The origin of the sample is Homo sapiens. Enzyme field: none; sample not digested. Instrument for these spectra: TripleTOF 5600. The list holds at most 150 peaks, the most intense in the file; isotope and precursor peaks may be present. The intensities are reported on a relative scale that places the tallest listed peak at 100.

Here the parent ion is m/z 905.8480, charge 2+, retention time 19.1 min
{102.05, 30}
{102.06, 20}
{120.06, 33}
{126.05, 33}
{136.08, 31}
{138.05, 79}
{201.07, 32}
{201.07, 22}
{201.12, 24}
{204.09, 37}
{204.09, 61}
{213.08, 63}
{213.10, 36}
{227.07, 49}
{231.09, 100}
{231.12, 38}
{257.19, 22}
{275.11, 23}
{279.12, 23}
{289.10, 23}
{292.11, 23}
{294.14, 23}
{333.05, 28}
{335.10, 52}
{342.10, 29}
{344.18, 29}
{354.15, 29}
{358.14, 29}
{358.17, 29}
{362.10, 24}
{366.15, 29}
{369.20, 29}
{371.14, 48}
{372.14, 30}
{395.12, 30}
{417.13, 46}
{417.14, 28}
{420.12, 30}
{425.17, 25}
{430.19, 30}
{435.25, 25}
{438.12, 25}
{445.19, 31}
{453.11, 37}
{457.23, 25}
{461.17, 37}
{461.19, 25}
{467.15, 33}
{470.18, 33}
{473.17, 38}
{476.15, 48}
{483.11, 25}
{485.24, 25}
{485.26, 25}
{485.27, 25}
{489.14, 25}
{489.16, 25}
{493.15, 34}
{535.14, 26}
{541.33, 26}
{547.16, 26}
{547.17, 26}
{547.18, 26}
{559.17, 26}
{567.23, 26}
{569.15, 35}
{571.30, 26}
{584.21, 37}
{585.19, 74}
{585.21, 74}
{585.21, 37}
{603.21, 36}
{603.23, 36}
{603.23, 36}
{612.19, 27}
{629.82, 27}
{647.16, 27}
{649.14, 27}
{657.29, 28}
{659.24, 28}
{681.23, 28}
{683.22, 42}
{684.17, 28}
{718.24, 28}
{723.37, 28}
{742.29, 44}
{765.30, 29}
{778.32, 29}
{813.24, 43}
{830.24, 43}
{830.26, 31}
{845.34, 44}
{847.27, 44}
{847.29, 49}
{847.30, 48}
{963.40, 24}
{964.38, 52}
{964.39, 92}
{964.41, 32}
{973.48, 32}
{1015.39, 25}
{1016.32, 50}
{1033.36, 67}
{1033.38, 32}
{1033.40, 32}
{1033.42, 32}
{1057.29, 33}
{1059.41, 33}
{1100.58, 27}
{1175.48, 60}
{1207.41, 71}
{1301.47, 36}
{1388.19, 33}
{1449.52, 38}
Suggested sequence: MDDNQNEWGDEDLET, probability 90%
Modified residues: none; Error: +9.9 ppm; Backbone bonds with an ion: 6 of 14; Observed mass: 1809.681 Da; Residues whose order the peaks leave open: M1-D3, Q5-N6, G9-E14
Annotation: 120.06 = y1, 231.09 = y2-18, 344.18 = y3-18, 362.10 = b3, 476.15 = b4, 718.24 = b6, 778.32 = y7, 830.26 = b7-17, 847.29 = b7, 964.39 = y8, 1016.32 = b8-17, 1033.36 = b8